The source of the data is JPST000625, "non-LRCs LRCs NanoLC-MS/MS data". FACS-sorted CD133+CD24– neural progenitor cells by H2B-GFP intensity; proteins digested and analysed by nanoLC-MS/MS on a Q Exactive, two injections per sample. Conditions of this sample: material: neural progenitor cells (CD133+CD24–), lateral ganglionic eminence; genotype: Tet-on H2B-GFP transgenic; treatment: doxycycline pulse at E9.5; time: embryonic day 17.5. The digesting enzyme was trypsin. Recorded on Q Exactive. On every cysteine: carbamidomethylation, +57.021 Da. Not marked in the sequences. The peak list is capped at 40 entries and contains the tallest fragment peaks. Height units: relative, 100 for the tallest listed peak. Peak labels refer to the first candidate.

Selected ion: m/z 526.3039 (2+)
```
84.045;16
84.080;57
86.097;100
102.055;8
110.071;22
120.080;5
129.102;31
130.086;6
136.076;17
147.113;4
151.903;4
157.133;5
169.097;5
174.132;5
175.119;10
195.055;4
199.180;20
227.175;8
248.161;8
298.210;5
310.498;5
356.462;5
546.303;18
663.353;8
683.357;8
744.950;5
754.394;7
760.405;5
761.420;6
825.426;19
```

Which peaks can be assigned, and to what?
y1 +K at 147.113, y6 at 754.394, y7 +A at 825.426, b2 +LL at 227.175, b3 +A at 298.210, b6 +HMP at 663.353, y1-H2O at 129.102, y1-NH3 at 130.086, a2 at 199.180, imm(E-H2O) at 84.045, imm(K-NH3) at 84.080, imm(L/I) at 86.097, imm(E) at 102.055, imm(H) at 110.071

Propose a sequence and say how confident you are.
1. LLAHMPLEK (prob. 0.95)

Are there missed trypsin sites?
None were missed.

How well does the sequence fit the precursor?
The expected m/z is 526.3021, making the error +3.5 ppm.

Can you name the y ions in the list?
y1, y6 and y7.

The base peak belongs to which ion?
That peak, m/z 86.097, is imm(L/I): the immonium ion of leucine or isoleucine.